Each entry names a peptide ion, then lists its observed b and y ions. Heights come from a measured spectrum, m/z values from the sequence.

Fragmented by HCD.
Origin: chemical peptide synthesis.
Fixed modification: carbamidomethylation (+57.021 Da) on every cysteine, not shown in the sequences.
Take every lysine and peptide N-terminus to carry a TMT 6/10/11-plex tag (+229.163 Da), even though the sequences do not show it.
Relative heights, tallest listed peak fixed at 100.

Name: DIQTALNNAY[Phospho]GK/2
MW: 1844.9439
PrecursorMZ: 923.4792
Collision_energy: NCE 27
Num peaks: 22
345.197 100 b1+
376.276 37 y1+
433.297 59 y2+
458.281 83 b2+
586.340 84 b3+
676.327 30 y3+
687.387 51 b4+
747.364 31 y4+
751.384 5 y11++
758.425 71 b5+
861.407 42 y5+
871.509 66 b6+
975.450 63 y6+
985.552 27 b7+
1088.534 44 y7+
1099.594 20 b8+
1159.571 32 y8+
1170.632 17 b9+
1260.619 31 y9+
1413.661 11 b10+
1470.683 5 b11+
1501.761 15 y11+

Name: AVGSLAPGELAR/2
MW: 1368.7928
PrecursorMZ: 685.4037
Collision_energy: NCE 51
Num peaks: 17
175.119 83 y1+
246.156 13 y2+
301.207 90 b1+
359.240 20 y3+
400.276 31 b2+
457.297 42 b3+
488.283 2 y4+
544.329 100 b4+
642.357 14 y6+
657.413 40 b5+
713.394 5 y7+
728.450 21 b6+
826.478 3 y8+
882.525 1 b8+
913.510 2 y9+
970.532 4 y10+
1069.600 1 y11+

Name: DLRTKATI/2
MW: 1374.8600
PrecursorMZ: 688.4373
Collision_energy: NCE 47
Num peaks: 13
132.102 3 y1+
345.197 100 b1+
458.281 25 b2+
459.800 69 y6++
516.342 76 y7++
572.366 45 b6++
614.382 21 b3+
622.890 6 b7++
661.445 16 y4+
715.430 20 b4+
762.492 31 y5+
918.593 12 y6+
1031.677 26 y7+